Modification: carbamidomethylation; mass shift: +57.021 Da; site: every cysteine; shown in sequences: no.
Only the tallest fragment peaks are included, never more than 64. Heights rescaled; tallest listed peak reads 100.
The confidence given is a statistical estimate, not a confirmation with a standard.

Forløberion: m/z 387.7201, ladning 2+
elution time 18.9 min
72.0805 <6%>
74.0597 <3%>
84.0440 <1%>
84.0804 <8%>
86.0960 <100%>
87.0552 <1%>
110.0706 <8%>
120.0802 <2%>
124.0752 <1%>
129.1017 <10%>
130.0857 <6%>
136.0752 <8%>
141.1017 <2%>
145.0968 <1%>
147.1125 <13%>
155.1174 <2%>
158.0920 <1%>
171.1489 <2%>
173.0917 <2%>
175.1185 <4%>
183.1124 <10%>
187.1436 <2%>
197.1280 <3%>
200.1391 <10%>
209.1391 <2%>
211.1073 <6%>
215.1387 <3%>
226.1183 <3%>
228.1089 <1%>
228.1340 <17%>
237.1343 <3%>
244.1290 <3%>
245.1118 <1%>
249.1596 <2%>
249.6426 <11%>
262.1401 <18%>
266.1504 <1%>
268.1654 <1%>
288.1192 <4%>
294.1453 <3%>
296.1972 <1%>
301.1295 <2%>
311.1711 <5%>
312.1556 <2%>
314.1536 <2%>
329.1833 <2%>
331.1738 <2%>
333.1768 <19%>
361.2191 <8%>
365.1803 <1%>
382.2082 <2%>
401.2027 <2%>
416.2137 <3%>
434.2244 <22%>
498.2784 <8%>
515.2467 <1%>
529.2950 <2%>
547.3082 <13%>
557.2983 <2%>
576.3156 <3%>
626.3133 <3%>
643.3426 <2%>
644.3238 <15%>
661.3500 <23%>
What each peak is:
m/z 147.11: y1+ +K
m/z 262.14: y2+ +D
m/z 333.18: y3+ +A
m/z 434.22: y4+ +T
m/z 547.31: y5+ +L
m/z 661.35: y6+ +N
m/z 228.13: b2+ +IN
m/z 129.10: y1-H2O+
m/z 130.09: y1-NH3+
m/z 244.13: y2-H2O+
m/z 245.11: y2-NH3+
m/z 416.21: y4-H2O+
m/z 529.30: y5-H2O+
m/z 643.34: y6-H2O+
m/z 644.32: y6-NH3+
m/z 211.11: b2-NH3+
m/z 200.14: a2+
m/z 145.10: internal TA-CO
m/z 173.09: internal TA
m/z 187.14: internal LT-CO
m/z 197.13: internal LT-H2O
m/z 215.14: internal LT
m/z 288.12: internal TAD
m/z 311.17: internal NLT-H2O
m/z 329.18: internal NLT
m/z 401.20: internal LTAD
m/z 74.06: imm. T
m/z 84.08: imm. K-NH3
m/z 86.10: imm. L/I
m/z 87.06: imm. N
Suggested sequence: INLTADK
Estimated confidence: 0.99
PTMs: none | Theoretical neutral mass: 773.4283 Da | Share of listed intensity explained: 74% | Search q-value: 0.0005 | Protein's organism: Toxoplasma gondii

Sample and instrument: The biological material was derived from Toxoplasma gondii ME49. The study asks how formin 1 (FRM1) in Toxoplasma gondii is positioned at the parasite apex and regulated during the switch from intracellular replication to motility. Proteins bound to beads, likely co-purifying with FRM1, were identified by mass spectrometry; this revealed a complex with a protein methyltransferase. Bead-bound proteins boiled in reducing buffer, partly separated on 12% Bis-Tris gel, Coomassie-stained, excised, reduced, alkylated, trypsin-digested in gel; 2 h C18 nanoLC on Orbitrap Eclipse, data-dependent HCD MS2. Sample details: strain: ME49; extract: in-gel tryptic digest. Digest: trypsin. MS instrument: Orbitrap Eclipse.